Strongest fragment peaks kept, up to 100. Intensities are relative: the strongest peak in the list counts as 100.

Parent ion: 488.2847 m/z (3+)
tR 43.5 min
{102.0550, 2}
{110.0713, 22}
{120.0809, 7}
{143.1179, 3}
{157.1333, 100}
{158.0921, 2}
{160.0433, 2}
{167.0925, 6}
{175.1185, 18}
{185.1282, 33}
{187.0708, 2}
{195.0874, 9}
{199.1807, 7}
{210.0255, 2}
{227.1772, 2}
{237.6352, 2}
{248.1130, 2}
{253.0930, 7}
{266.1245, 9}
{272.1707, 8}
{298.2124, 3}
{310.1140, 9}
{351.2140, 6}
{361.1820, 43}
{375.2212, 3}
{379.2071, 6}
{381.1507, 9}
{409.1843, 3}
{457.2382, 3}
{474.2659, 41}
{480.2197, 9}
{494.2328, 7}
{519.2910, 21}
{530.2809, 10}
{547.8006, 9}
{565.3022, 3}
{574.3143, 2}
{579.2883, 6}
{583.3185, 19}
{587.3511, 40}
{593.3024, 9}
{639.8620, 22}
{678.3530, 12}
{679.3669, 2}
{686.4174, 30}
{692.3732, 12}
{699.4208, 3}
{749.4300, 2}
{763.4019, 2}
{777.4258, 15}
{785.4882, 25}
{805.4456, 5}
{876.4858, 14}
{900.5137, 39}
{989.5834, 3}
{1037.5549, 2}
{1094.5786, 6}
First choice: ALLAGHDVVLLGER - 0.99
Modifications: none | Share of listed intensity explained: 85% | Cleavages seen: 11 of 13 | Precursor neutral mass: 1461.832 Da
Peak identities: 102.0550 = imm. E, 110.0713 = imm. H, 157.1333 = a2, 158.0921 = y1-NH3, 167.0925 = GH-CO internal, 175.1185 = y1, 185.1282 = b2, 187.0708 = GE internal, 195.0874 = GH internal, 199.1807 = LL-CO internal, 227.1772 = LL internal, 237.6352 = y4 2+, 253.0930 = HD internal, 266.1245 = AGH internal, 298.2124 = b3, 310.1140 = GHD internal, 361.1820 = y3, 379.2071 = LAGH internal, 381.1507 = AGHD internal, 409.1843 = GHDV internal, 457.2382 = y4-NH3, 474.2659 = y4, 519.2910 = y9 2+, 547.8006 = y10 2+, 574.3143 = y11-H2O 2+, 583.3185 = y11 2+, 587.3511 = y5, 639.8620 = y12 2+, 678.3530 = b7, 686.4174 = y6, 749.4300 = a8, 777.4258 = b8, 785.4882 = y7, 876.4858 = b9, 900.5137 = y8, 989.5834 = b10, 1094.5786 = y10

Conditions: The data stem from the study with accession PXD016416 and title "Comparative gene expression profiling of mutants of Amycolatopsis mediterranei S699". Sample species: Amycolatopsis mediterranei S699. The proteins were cleaved with trypsin. Instrument used: Q Exactive.